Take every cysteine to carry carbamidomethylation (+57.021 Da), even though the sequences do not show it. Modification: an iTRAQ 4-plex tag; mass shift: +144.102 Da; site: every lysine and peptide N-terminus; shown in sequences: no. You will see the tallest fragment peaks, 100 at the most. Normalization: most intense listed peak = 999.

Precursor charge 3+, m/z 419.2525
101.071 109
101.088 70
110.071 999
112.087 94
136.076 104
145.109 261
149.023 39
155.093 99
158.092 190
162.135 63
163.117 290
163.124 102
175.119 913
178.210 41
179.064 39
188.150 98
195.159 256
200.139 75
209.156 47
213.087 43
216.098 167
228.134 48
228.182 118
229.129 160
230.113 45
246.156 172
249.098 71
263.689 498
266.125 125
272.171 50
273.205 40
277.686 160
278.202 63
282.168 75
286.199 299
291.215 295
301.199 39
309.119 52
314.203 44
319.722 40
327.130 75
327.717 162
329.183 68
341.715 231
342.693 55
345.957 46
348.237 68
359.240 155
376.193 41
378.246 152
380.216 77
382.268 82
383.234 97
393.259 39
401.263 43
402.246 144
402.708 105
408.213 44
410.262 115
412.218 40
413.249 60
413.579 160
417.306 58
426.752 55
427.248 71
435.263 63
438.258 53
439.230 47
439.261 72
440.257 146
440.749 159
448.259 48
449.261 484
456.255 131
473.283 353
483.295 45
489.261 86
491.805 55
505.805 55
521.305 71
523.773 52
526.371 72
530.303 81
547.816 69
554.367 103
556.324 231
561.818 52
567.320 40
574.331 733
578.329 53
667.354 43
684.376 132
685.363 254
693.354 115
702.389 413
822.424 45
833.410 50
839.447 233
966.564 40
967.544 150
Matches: {"KHQTNLAR": "near certain, 99%"}
Formula: C48[13C]6H94N18[15N]2O14 | Calculated mass: 1254.7400 Da | Cleavages seen: 7 of 7 | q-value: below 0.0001 | Protein: Splicing factor 3A subunit 2 (Sf3a2, Q62203) | Residues: 77-84 | Observed mass: 1254.736 Da
Marked peaks:
imm(Q)	101.071
imm(H)	110.071
imm(R-NH3)	112.087
tag ion	145.109
y1-NH3+	158.092
y1+	175.119
internal-NL-CO	200.139
b1++	209.156
internal-TN	216.098
internal-NL	228.134
y2-NH3+	229.129
internal-QT	230.113
y2+	246.156
internal-HQ	266.125
b2++	277.686
internal-TNL	329.183
b3++	341.715
y6-H2O++	342.693
y3+	359.240
b4-H2O++	383.234
precursor-H2O+++	413.249
precursor-NH3+++	413.579
b1+	417.306
b5-H2O++	440.257
b5-NH3++	440.749
b5++	449.261
y4-NH3+	456.255
y4+	473.283
b6++	505.805
a2+	526.371
b2+	554.367
y5-H2O+	556.324
y5+	574.331
y6-H2O+	684.376
y6-NH3+	685.363
y6+	702.389
y7-NH3+	822.424
y7+	839.447

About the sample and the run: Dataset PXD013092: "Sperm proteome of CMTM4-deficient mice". Derived from Mus musculus. The enzyme used for digestion was trypsin. Note that the instrument was Q Exactive.